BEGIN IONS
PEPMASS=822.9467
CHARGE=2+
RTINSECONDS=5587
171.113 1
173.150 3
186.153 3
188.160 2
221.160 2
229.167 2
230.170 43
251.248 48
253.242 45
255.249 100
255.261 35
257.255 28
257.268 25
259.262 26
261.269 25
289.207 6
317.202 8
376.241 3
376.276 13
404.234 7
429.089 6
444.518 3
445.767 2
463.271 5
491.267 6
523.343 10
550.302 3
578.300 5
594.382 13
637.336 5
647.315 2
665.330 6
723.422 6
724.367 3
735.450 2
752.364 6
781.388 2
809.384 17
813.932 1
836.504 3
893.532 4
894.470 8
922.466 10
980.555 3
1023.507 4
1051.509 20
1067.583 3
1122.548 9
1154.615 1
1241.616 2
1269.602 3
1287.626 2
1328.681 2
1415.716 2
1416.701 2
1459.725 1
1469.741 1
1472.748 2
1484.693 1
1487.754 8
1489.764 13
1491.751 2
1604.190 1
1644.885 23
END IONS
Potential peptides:
1. (+229.16)-SSSSSSGLEAFK(+229.16) - 99%
Modifications: a TMT 6/10/11-plex tag on the N-terminus and a TMT 6/10/11-plex tag on K12 | Calculated mass: 1643.8772 Da | Precursor mass error: +1.0 ppm | Backbone bonds with an ion: 11 of 11 | Protein: Sterol carrier protein 2 (A0A3Q2CYW3) | Residues: 412-423 | Taxon: Cyprinodon variegatus | Precursor neutral mass: 1643.879 Da | Specificity: one end was not made by the enzyme
Labelled peaks: intact tag 230.170; precursor 1644.885; b(9) 1051.509; b(7) 809.384; y(1) 376.276; y(3) 594.382; b(8) 922.466; y(2) 523.343; b(10) 1122.548; b(1) 317.202; a(8) 894.470; b(2) 404.234; b(3) 491.267; b(5) 665.330; y(4) 723.422; a(1) 289.207; b(6) 752.364; b(4) 578.300; a(3) 463.271; a(5) 637.336; y(6) 893.532; y(8) 1067.583; a(2) 376.241; y(7) 980.555; y(5) 836.504; a(4) 550.302; a(6) 724.367; b(11) 1269.602; a(7) 781.388; y(11) 1328.681; a(11) 1241.616; b(5)-H2O 647.315; y(9) 1154.615; precursor-H2O^2+ 813.932

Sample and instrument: Taxonomy: Cyprinodon variegatus. Experimental condition: run type: fraction series; material: liver; sex: male; TMT mix: 5 ethinyl estradiol 100 ng/L pools and 5 solvent control (DMSO) pools; time: 7 days exposure. Digestion of the proteins employed trypsin. The mass spectrometer was LTQ Orbitrap Elite.